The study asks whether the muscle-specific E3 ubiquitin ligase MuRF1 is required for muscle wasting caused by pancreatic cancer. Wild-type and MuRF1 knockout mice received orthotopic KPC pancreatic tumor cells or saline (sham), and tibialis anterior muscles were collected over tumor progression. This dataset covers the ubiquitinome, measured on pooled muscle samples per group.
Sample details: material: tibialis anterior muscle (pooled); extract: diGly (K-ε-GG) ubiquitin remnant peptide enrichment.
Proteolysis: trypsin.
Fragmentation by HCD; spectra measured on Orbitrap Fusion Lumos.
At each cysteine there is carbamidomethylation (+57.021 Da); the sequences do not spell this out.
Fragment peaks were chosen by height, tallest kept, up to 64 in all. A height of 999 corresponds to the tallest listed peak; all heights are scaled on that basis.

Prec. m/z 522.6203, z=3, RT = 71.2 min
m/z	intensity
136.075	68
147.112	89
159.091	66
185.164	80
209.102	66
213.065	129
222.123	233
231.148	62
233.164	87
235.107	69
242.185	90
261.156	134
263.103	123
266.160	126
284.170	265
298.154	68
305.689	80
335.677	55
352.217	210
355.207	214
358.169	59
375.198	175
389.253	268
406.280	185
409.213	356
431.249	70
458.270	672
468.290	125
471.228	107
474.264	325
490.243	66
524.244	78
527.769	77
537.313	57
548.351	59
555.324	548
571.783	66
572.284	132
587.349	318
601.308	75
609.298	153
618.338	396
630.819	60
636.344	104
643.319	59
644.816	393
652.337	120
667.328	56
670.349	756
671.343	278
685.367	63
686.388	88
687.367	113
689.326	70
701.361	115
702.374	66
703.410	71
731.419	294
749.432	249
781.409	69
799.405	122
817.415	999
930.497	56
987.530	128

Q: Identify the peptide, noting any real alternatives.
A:
#1 KLFW(kyn)GIFDSLAHK, 90%

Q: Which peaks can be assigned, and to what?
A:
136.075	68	?
147.112	89	y(1)
159.091	66	imm(W)
185.164	80	?
209.102	66	int AH
213.065	129	?
222.123	233	?
231.148	62	?
233.164	87	int LF-28
235.107	69	int FD-28
242.185	90	b(2)
261.156	134	int LF
263.103	123	int FD
266.160	126	y(2)-18
284.170	265	y(2)
298.154	68	?
305.689	80	?
335.677	55	y(6)(2+)
352.217	210	?
355.207	214	y(3)
358.169	59	?
375.198	175	?
389.253	268	b(3)
406.280	185	?
409.213	356	y(7)(2+)
431.249	70	?
458.270	672	?
468.290	125	y(4)
471.228	107	?
474.264	325	?
490.243	66	?
524.244	78	?
527.769	77	?
537.313	57	y(5)-18
548.351	59	?
555.324	548	y(5)
571.783	66	?
572.284	132	?
587.349	318	?
601.308	75	?
609.298	153	?
618.338	396	b(5)-18
630.819	60	?
636.344	104	b(5)
643.319	59	?
644.816	393	?
652.337	120	y(6)-18
667.328	56	?
670.349	756	y(6)
671.343	278	?
685.367	63	?
686.388	88	?
687.367	113	?
689.326	70	?
701.361	115	b(12)-18(2+)
702.374	66	?
703.410	71	?
731.419	294	b(6)-18
749.432	249	b(6)
781.409	69	?
799.405	122	y(7)-18
817.415	999	y(7)
930.497	56	y(8)
987.530	128	y(9)

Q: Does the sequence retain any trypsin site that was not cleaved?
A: Uncut after K1; total 1.